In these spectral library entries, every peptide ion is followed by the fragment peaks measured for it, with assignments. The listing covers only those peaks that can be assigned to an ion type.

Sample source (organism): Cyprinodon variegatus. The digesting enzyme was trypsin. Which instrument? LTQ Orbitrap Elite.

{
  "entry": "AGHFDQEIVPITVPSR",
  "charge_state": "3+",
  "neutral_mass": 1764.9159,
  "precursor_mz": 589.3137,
  "msms": [[102.055, 6.3, "imm E"], [110.071, 11.7, "imm H"], [120.081, 6.5, "imm F"], [175.119, 16.0, "y1"], [183.149, 31.0, "internal-PI-28"], [185.093, 5.8, "internal-PS"], [211.145, 18.7, "internal-PI"], [245.126, 9.4, "y2-17"], [266.125, 40.7, "b3"], [285.135, 10.5, "internal-HF"], [294.183, 9.9, "internal-PIT-18"], [312.192, 28.2, "internal-PIT"], [342.177, 28.5, "y3-17"], [359.204, 20.3, "y3"], [385.199, 5.1, "a4"], [400.162, 7.5, "internal-HFD"], [413.194, 11.1, "b4"], [458.275, 10.9, "y4"], [528.220, 32.4, "b5"], [559.320, 52.6, "y5"], [656.279, 22.7, "b6"], [672.404, 25.3, "y6"], [751.447, 5.3, "y7-18"], [757.325, 13.4, "a7"], [769.457, 100.0, "y7"], [785.322, 52.4, "b7"]]
}
Match confidence: firm, 99%